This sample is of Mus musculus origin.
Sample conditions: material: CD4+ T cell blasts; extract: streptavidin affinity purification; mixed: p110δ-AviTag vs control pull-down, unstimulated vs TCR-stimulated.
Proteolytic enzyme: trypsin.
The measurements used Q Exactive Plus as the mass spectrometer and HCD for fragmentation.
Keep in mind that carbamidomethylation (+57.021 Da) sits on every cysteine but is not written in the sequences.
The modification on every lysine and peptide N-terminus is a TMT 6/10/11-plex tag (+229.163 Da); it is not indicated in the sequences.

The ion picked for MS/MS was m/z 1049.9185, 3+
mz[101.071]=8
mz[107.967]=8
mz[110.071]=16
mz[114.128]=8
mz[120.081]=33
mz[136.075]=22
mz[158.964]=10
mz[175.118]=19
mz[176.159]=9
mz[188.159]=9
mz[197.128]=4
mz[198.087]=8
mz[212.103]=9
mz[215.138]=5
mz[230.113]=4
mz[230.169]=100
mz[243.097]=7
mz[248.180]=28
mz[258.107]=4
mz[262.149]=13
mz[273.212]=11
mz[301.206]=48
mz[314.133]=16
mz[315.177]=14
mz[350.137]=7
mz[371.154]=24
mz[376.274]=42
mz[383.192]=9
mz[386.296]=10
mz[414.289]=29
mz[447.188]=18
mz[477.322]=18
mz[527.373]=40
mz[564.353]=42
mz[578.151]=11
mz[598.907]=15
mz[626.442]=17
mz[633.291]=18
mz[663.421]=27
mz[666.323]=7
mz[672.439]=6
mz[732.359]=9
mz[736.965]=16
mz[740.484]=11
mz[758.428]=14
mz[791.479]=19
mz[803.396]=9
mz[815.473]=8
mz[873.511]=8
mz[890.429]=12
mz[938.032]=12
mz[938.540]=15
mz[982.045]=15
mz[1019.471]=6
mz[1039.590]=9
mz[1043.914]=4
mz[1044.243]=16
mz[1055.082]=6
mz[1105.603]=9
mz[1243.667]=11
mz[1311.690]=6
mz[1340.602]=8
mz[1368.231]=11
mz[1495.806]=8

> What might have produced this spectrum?
1. ALLVNVKFEGSEESFTFQVSTK (prob. 0.99)

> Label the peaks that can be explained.
ion	m/z
y1	376.274
y2	477.322
y3	564.353
y4	663.421
y5	791.479
y6	938.540
y7	1039.590
b1	301.206
b2	414.289
b3	527.373
b4	626.442
b5	740.484
b7(2+)	598.907
b8(2+)	672.439
b9(2+)	736.965
b12(2+)	873.511
b13(2+)	938.032
b15(2+)	1055.082
b16(2+)	1105.603
a1	273.212
a2	386.296
precursor-H2O(3+)	1043.914
precursor-NH3(3+)	1044.243
Imm-Q	101.071
Imm-F	120.081
tag ion	230.169

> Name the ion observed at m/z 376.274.
m/z: 376.274 | Ion: y1 | Description: the last residue (K), charge 1+

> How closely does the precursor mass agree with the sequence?
Using the theoretical m/z of 1049.9230, one obtains an error of -4.3 ppm.